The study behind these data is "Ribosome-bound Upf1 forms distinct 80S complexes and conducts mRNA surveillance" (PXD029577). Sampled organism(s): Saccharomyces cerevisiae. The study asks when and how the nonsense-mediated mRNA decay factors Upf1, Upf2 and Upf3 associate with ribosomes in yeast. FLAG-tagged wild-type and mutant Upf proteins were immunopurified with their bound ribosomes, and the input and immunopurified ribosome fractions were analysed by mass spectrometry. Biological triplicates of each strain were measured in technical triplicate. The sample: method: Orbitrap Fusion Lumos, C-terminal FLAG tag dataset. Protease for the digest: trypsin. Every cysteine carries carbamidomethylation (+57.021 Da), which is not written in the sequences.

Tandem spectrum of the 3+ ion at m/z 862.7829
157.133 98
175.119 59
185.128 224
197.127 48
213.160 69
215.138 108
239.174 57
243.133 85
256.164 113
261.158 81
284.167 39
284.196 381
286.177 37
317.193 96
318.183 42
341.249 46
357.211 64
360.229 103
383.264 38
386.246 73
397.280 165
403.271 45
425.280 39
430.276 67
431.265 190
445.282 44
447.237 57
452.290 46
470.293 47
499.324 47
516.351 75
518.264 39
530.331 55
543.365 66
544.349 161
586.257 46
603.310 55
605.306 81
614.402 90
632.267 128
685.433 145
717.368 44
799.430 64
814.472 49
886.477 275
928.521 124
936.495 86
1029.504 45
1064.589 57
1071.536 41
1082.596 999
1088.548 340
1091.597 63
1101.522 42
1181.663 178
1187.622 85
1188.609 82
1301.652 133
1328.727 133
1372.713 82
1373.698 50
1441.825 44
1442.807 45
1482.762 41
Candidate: LAALTPGFSGADIANVCNEAALIAAR (confidence 0.99)
Modified residues: only the fixed ones; Monoisotopic mass: 2585.3272 Da; Error: -0.1 ppm; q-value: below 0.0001; From protein: Mitochondrial inner membrane m-AAA protease component YTA12 (YTA12, P40341); Location: 548-573
Assigned peaks:
157.133 98 a2
175.119 59 y1
185.128 224 b2
197.127 48 unknown
213.160 69 unknown
215.138 108 unknown
239.174 57 unknown
243.133 85 unknown
256.164 113 b3
261.158 81 unknown
284.167 39 unknown
284.196 381 unknown
286.177 37 internal ALT
317.193 96 y3
318.183 42 unknown
341.249 46 unknown
357.211 64 internal AALT
360.229 103 unknown
383.264 38 unknown
386.246 73 unknown
397.280 165 unknown
403.271 45 unknown
425.280 39 unknown
430.276 67 y4
431.265 190 unknown
445.282 44 unknown
447.237 57 unknown
452.290 46 b5-18
470.293 47 b5
499.324 47 unknown
516.351 75 unknown
518.264 39 unknown
530.331 55 unknown
543.365 66 y5
544.349 161 unknown
586.257 46 unknown
603.310 55 unknown
605.306 81 unknown
614.402 90 y6
632.267 128 unknown
685.433 145 y7
717.368 44 unknown
799.430 64 unknown
814.472 49 y8
886.477 275 unknown
928.521 124 y9
936.495 86 unknown
1029.504 45 unknown
1064.589 57 unknown
1071.536 41 y10-17
1082.596 999 unknown
1088.548 340 y10
1091.597 63 unknown
1101.522 42 unknown
1181.663 178 unknown
1187.622 85 y11
1188.609 82 unknown
1301.652 133 y12
1328.727 133 unknown
1372.713 82 y13
1373.698 50 unknown
1441.825 44 unknown
1442.807 45 unknown
1482.762 41 unknown